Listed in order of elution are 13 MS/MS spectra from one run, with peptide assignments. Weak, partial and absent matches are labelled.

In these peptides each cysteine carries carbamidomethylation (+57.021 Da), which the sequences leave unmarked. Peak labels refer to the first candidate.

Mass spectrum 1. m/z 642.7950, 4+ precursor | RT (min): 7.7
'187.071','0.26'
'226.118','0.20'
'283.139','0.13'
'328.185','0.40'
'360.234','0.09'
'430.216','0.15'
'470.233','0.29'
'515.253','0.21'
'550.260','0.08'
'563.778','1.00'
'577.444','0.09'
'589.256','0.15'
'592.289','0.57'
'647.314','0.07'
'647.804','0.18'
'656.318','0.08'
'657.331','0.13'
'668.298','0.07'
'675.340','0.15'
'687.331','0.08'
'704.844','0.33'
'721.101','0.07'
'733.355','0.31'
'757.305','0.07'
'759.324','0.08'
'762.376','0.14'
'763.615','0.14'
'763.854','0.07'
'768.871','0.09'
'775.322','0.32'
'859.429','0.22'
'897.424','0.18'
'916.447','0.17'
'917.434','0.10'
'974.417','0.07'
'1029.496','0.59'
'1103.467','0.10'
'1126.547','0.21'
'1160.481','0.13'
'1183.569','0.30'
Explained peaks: none made
Sequence: unknown
Observed mass: 2567.151 Da

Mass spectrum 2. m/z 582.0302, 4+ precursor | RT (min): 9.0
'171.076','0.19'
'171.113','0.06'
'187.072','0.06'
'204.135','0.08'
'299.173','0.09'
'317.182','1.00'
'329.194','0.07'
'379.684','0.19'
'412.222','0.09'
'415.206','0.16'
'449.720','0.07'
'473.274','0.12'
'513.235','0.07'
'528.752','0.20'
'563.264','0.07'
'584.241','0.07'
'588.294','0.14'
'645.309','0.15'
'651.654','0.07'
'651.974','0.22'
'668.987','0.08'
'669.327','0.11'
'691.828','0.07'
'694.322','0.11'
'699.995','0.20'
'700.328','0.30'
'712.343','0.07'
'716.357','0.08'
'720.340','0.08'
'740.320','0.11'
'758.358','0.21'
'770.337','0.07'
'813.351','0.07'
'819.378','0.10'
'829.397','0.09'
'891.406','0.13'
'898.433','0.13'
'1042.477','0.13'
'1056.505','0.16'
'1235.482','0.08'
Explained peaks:
y2 204.14
y3 317.18
y5 473.27
y6 588.29
y8 716.36
y9 829.40
y9^2 415.21
y12 1056.51
y12^2 528.75
y21^3 651.97
y23^3 700.00
b15^2 691.83
b16^2 720.34
y3-H2O 299.17
internal P[Oxidation]G 171.08
internal GL 171.11
internal GE 187.07
internal P[Oxidation]GP[Oxidation]K 412.22
y23^3 M+1 700.33
Sequence: GGLGSP[Oxidation]GP[Oxidation]KGDKGEP[Oxidation]GGP[Oxidation]GADGVP[Oxidation]GK, 30%
Observed mass: 2324.092 Da

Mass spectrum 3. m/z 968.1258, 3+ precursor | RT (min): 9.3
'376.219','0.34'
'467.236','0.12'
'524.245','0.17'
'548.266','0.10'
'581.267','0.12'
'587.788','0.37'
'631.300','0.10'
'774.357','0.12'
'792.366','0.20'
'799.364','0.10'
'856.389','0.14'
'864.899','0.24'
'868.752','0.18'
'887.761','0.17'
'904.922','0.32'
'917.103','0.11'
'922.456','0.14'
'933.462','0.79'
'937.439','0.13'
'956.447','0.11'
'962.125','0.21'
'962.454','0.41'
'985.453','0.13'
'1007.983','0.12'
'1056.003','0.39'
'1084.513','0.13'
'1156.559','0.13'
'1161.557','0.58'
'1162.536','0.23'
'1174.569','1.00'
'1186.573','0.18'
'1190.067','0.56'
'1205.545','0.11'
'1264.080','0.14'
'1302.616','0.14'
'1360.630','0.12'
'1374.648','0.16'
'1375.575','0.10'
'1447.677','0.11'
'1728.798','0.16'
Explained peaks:
y4 376.22
y6 548.27
y10 933.46
y10^2 467.24
y13 1174.57
y13^2 587.79
y15 1360.63
y16 1447.68
y23^2 1056.00
y24^2 1084.51
y26^2 1161.56
y27^2 1190.07
y29^2 1302.62
y30^3 887.76
y31^2 1374.65
b6 524.25
b7 581.27
b10 792.37
b20 1728.80
b20^2 864.90
b23^2 985.45
b29^2 1264.08
b10-H2O 774.36
b20-NH3^2 856.39
precursor-H2O^3 962.13
precursor-NH3^3 962.45
Sequence: GPSGPQGPGGPP[Oxidation]GPKGNSGEP[Oxidation]GAP[Oxidation]GSKGDTGAK, 35%
Observed mass: 2901.356 Da

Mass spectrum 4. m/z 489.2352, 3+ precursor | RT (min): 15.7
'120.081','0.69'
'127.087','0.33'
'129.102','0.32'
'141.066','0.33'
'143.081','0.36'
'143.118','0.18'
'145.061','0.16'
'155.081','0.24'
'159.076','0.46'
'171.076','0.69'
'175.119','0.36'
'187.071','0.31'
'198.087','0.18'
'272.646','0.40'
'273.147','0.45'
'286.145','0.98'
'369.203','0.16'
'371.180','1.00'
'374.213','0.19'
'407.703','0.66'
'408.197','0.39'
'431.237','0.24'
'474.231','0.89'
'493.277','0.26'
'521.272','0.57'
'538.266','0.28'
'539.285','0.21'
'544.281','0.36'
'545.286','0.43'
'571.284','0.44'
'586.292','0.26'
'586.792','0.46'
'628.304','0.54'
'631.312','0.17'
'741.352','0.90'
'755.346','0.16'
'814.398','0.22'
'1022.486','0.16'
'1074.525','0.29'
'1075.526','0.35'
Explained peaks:
y1 175.12
y4 474.23
y5 571.28
y5^2 286.15
y6 628.30
y7 741.35
y7^2 371.18
b2 187.07
y13-H2O^2 631.31
a2 159.08
internal P[Oxidation]GPTGL 539.29
Sequence: GEP[Oxidation]GPTGLP[Oxidation]GPP[Oxidation]GER, 35%
Observed mass: 1464.684 Da

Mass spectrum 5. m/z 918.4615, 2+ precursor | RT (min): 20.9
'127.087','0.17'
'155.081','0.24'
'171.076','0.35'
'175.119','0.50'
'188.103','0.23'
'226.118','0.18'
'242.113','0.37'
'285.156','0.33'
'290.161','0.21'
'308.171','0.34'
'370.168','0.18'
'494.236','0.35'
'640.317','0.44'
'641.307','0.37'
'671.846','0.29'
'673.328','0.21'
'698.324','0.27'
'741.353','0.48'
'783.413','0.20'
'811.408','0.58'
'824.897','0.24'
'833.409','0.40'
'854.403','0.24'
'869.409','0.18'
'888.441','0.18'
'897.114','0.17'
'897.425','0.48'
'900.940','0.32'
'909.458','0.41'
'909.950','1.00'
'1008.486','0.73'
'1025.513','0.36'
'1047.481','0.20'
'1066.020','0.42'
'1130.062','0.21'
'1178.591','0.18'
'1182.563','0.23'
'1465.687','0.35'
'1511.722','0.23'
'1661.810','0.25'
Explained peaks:
y1 175.12
y10 1025.51
y13^2 671.85
y16^2 833.41
b3 308.17
b5 494.24
b6 641.31
b7 698.32
b8 811.41
b17 1661.81
y10-NH3 1008.49
y12-NH3 1178.59
y15-NH3 1511.72
y16-NH3^2 824.90
b3-H2O 290.16
a8 783.41
precursor-H2O^2 909.46
precursor-NH3^2 909.95
internal GP-CO 127.09
internal GP 155.08
internal P[Oxidation]G 171.08
internal GPA 226.12
internal AGP[Oxidation] 242.11
Sequence: GLHGEFGLP[Oxidation]GPAGP[Oxidation]RGER, 20%; else GLHGEFGLP[Oxidation]GP[Oxidation]AGPRGER, 5%; else GLHGEFGLPGP[Oxidation]AGP[Oxidation]RGER, 5%
Positional isomers that this scan does not fully resolve.
Observed mass: 1834.908 Da

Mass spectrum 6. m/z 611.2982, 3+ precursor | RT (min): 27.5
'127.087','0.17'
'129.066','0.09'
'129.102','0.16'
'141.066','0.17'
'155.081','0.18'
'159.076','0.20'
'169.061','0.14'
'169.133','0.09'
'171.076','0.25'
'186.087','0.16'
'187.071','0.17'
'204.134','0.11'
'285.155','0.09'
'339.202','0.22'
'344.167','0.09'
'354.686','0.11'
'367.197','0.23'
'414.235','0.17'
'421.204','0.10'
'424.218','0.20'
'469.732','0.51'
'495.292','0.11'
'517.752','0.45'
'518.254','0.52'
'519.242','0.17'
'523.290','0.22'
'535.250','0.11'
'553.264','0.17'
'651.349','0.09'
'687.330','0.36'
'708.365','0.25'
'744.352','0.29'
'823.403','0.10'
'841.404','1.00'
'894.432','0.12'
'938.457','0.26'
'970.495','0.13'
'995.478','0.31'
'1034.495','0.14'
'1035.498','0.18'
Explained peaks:
y2 204.13
y5 519.24
y7 687.33
y7^2 344.17
y8 744.35
y9 841.40
y9^2 421.20
y10 938.46
y10^2 469.73
y11 995.48
b2 187.07
b6 553.26
b10 894.43
y1-H2O 129.10
b2-H2O 169.06
b6-H2O 535.25
a2 159.08
internal GP-CO 127.09
internal AG 129.07
internal GP 155.08
internal P[Oxidation]G 171.08
internal QG 186.09
internal GVQ 285.16
internal P[Oxidation]GPV 367.20
internal P[Oxidation]GPVG 424.22
internal P[Oxidation]GPVGV 523.29
Sequence: GEP[Oxidation]GPVGVQGPPGPAGEEGK, 35%
Observed mass: 1830.873 Da

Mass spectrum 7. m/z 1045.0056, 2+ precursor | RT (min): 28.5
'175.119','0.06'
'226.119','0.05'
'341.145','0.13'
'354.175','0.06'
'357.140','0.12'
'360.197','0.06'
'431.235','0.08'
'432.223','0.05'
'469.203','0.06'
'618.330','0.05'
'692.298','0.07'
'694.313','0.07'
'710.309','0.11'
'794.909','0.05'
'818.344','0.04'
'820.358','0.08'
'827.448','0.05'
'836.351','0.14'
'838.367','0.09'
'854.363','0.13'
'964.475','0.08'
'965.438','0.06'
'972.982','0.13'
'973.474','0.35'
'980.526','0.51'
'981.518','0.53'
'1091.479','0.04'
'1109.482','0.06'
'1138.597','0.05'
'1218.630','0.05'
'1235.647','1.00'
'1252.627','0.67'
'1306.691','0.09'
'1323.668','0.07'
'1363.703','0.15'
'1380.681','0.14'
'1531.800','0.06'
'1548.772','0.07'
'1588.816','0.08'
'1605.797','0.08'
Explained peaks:
y1 175.12
y3 360.20
y4 431.24
y10 980.53
y12 1138.60
y13 1235.65
y13^2 618.33
y14 1306.69
y15 1363.70
y17 1531.80
y18 1588.82
y18^2 794.91
y22^2 972.98
b11 854.36
b14 1109.48
y13-NH3 1218.63
y22-NH3^2 964.48
b11-H2O 836.35
b14-H2O 1091.48
internal PQ 226.12
internal ADGP 341.15
internal P[Oxidation]GAD 357.14
Sequence: GSP[Oxidation]GADGPAGAPGTPGPQGIAGQR, 35%
Observed mass: 2087.997 Da

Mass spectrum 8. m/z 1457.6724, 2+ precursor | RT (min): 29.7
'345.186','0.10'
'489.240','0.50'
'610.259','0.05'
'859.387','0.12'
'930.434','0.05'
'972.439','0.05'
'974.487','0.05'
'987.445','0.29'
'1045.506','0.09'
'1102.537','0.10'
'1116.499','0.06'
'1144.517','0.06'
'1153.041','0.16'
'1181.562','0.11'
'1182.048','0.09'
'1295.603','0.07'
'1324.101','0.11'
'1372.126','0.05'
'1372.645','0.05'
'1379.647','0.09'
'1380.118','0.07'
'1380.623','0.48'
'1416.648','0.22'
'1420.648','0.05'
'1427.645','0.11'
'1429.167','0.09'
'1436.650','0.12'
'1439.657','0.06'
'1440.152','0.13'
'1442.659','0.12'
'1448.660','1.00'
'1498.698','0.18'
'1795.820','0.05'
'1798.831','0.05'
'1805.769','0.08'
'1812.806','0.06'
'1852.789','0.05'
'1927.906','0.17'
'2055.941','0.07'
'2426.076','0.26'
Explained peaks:
y3 345.19
y5 489.24
y9 859.39
y10 930.43
y11 987.45
y12 1116.50
y15 1416.65
y19 1812.81
y25^2 1153.04
y26^2 1181.56
y28^2 1295.60
y29^2 1324.10
y30^2 1380.62
y31^2 1429.17
b7 610.26
b11 974.49
b12 1045.51
b13 1102.54
b17 1498.70
b20 1798.83
b21 1927.91
b23 2055.94
b27 2426.08
y20-NH3 1852.79
y25-NH3^2 1144.52
y30-NH3^2 1372.13
y31-NH3^2 1420.65
precursor-H2O^2 1448.66
Sequence: GPP[Oxidation]GPMGPPGLAGPP[Oxidation]GESGREGAP[Oxidation]GAEGSP[Oxidation]GR, 60%; else GP[Oxidation]PGPMGPPGLAGPP[Oxidation]GESGREGAP[Oxidation]GAEGSP[Oxidation]GR, 5%
Positional isomers that this scan does not fully resolve.
Observed mass: 2913.330 Da

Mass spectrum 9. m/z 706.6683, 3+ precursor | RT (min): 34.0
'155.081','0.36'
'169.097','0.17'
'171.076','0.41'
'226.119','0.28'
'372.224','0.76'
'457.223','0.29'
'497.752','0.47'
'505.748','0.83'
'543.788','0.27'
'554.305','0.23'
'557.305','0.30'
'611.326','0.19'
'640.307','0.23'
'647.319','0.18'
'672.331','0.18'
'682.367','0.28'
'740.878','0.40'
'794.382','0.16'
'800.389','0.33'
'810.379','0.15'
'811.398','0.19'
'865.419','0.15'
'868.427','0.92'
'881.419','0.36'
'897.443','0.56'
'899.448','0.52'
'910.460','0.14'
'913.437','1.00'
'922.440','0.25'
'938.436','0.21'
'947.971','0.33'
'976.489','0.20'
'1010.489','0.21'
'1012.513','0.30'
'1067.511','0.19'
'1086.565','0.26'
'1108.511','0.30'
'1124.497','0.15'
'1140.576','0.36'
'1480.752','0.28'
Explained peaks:
y4 372.22
y6 557.31
y7 672.33
y9 800.39
y10 913.44
y10^2 457.22
y11 1010.49
y11^2 505.75
y12 1067.51
b13 1108.51
internal GPA 226.12
Sequence: GEP[Oxidation]GPPGPAGFAGPP[Oxidation]GADGQPGAK, 20%; else GEPGPP[Oxidation]GPAGFAGPP[Oxidation]GADGQPGAK, 10%
Positional isomers that this scan does not fully resolve.
Observed mass: 2116.983 Da

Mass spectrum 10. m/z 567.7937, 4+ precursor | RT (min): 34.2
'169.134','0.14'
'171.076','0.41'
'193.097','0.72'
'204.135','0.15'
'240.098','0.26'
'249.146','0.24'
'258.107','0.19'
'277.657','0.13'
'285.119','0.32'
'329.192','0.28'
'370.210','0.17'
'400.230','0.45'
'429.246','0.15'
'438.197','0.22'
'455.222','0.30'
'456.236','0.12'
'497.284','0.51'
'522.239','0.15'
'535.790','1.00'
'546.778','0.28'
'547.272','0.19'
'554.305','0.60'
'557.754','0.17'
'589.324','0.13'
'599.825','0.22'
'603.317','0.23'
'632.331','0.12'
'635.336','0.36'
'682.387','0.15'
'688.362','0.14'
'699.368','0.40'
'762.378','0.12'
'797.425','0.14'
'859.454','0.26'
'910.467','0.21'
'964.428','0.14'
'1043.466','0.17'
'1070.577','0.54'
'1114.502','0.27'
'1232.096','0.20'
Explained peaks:
y2 204.14
y5 429.25
y8 682.39
y12 1070.58
y12^2 535.79
y14^2 599.83
y15^2 635.34
y17^2 699.37
y19^2 797.43
a2 193.10
internal P[Oxidation]GN 285.12
internal P[Oxidation]GNIG 455.22
Sequence: GYP[Oxidation]GNIGPVGAAGAPGPHGPVGPAGK, 35%
Observed mass: 2267.146 Da

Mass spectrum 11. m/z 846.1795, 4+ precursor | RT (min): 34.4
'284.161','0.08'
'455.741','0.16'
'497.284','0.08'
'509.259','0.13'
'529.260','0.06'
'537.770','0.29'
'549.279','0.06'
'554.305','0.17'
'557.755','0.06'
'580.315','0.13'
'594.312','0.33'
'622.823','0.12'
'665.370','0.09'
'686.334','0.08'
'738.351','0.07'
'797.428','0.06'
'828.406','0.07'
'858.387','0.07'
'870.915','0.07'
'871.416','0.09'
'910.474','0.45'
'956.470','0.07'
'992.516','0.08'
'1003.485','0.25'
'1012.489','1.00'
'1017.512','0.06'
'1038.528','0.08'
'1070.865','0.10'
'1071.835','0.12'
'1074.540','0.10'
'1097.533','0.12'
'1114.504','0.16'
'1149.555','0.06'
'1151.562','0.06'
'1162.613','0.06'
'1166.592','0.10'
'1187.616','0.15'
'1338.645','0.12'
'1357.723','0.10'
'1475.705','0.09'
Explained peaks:
y5 497.28
y6 554.31
y9 797.43
y10 910.47
y10^2 455.74
y12 1038.53
y13 1166.59
y15 1338.65
y16 1475.71
y16^2 738.35
y19^2 870.92
y22^2 1012.49
y24^2 1097.53
b3 284.16
y22-H2O^2 1003.49
internal P[Oxidation]GIAGH 549.28
y19^2 M+1 871.42
Sequence: GLP[Oxidation]GLKGHNGLQGLP[Oxidation]GIAGHHGDQGAP[Oxidation]GSVGPAGPR, 35%
Observed mass: 3380.689 Da

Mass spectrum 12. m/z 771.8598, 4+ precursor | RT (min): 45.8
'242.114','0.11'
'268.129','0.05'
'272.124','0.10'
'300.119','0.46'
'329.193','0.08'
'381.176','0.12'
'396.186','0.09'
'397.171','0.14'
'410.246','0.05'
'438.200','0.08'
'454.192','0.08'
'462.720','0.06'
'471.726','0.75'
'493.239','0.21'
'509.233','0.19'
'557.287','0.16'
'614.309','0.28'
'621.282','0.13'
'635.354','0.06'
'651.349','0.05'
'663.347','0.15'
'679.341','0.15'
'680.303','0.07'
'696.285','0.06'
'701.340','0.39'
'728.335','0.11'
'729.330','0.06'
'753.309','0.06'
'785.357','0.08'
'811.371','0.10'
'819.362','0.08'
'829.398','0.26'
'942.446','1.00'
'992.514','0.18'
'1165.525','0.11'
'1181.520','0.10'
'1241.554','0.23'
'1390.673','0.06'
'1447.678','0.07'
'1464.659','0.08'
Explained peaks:
y3 329.19
y5 557.29
y6 614.31
y7 701.34
y9 829.40
y10 942.45
y10^2 471.73
y13 1241.55
y13^2 621.28
y17^2 819.36
y31^4 729.33
b8 663.35
b15 1390.67
y10-H2O^2 462.72
a8 635.35
internal GAP[Oxidation] 242.11
internal P[Oxidation]GP 268.13
internal P[Oxidation]GE 300.12
internal P[Oxidation]GPQ 396.19
internal PP[Oxidation]GE 397.17
internal P[Oxidation]GPPGA 493.24
Sequence: GLP[Oxidation]GPPGAP[Oxidation]GPQGFQGPP[Oxidation]GEP[Oxidation]GEP[Oxidation]GASGPMGPR, 30%
Observed mass: 3083.410 Da

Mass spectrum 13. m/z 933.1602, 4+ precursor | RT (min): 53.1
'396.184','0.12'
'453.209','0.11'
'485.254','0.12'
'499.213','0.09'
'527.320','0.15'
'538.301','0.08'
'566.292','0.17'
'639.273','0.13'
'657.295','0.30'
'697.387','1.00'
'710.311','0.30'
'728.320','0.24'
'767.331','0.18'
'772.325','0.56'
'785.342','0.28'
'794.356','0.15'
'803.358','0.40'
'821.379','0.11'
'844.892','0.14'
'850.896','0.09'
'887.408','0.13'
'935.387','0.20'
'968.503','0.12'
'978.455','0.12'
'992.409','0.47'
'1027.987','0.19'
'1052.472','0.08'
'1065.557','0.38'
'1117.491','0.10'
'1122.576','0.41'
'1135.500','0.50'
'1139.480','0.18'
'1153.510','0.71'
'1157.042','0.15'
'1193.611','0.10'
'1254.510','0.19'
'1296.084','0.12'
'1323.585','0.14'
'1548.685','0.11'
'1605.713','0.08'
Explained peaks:
y3 485.25
y5 657.30
y6 772.33
y7 935.39
y8 992.41
y9 1139.48
y10 1254.51
b10 887.41
b19^2 844.89
b22^2 978.46
b23^2 1027.99
b27^2 1157.04
b29^2 1296.08
b13-NH3 1153.51
Sequence: GPQGHQGPAGP[Oxidation]P[Oxidation]GPPGPP[Oxidation]GPP[Oxidation]GVSGGGYDFGYDGDFYR, 10%; else GPQGHQGPAGPP[Oxidation]GP[Oxidation]PGPP[Oxidation]GPP[Oxidation]GVSGGGYDFGYDGDFYR, 10%; else GPQGHQGPAGPPGP[Oxidation]P[Oxidation]GPP[Oxidation]GPP[Oxidation]GVSGGGYDFGYDGDFYR, 10%; else GPQGHQGPAGP[Oxidation]PGPP[Oxidation]GPP[Oxidation]GPP[Oxidation]GVSGGGYDFGYDGDFYR, 10%
Positional isomers that this scan does not fully resolve.
Observed mass: 3728.612 Da

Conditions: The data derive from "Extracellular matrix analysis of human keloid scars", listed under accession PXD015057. Organism: Homo sapiens. Sample details: material: dermis (de-epithelialized skin); extract: 4 M guanidine hydrochloride (integral ECM fraction). The proteins had been digested by trypsin. Acquisition instrument: Q Exactive.